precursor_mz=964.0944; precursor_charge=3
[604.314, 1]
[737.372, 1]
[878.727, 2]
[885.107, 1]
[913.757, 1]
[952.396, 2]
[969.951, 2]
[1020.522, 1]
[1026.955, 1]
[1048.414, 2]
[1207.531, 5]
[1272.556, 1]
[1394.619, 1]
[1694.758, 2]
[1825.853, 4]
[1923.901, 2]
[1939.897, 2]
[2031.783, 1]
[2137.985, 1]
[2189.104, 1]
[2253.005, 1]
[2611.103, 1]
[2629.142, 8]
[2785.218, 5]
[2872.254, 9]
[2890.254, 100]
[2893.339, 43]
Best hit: NFSQC[+57.0215]DSLLMGNNC[+57.0215]GAHTFPYIESK
How sure: weak
Neutral mass: 2889.261 Da
Fragment matches: y17^2+ 969.951 | y21^2+ 1207.531 | y15 1694.758 | y23 2629.142 | prec 2890.254

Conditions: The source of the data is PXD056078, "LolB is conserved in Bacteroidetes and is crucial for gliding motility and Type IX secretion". The sample was prepared from Flavobacterium johnsoniae. The proteins had been digested by trypsin. Recorded on timsTOF Pro.